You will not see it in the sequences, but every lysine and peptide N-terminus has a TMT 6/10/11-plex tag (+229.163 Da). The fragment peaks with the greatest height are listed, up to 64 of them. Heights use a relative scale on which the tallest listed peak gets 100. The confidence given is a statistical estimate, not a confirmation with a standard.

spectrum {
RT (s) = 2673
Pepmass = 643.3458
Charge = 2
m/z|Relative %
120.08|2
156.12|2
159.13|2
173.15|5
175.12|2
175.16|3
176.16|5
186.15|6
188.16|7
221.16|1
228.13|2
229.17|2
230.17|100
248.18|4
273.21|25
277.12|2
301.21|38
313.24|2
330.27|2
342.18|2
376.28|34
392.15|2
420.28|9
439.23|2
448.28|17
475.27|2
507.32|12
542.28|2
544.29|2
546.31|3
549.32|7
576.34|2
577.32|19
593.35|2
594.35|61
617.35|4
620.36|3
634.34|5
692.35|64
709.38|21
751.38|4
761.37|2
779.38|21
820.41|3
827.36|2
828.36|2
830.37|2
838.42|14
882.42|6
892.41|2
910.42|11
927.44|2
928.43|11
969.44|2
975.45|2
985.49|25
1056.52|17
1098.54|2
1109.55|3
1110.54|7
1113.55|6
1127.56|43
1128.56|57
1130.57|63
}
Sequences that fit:
- AFEDSMK (prob. 99%)
Elemental formula: C51[13C]8H94N10[15N]2O17S | Theoretical neutral mass: 1284.6790 Da | Error: -1.5 ppm | Intensity explained: 64% | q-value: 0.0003 | Residues whose order the peaks leave open: none
Peak labels: y1 (376.28), y2 (507.32), y3 (594.35), y4 (709.38), y5 (838.42), y6 (985.49), b1 (301.21), b2 (448.28), b3 (577.32), b4 (692.35), b5 (779.38), b6 (910.42), y3-H2O (576.34), y5-H2O (820.41), b5-H2O (761.37), b6-H2O (892.41), a1 (273.21), a2 (420.28), a3 (549.32), a5 (751.38), a6 (882.42), prec-H2O^2 (634.34), internal FE (277.12), internal FED (392.15), Imm-F (120.08), whole tag (230.17)

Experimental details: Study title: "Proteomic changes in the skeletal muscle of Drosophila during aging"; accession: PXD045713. Species sampled: Drosophila melanogaster. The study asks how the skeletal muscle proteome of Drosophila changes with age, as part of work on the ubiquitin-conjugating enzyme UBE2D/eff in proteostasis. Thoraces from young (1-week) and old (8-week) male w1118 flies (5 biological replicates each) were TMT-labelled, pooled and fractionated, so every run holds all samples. Conditions of this sample: run type: fraction series; strain: w1118; material: thorax (skeletal muscle), male; mixed conditions: age 1 week and 8 weeks; fraction: 13. Protein cleavage by trypsin. Run on Orbitrap Fusion, fragmented with HCD.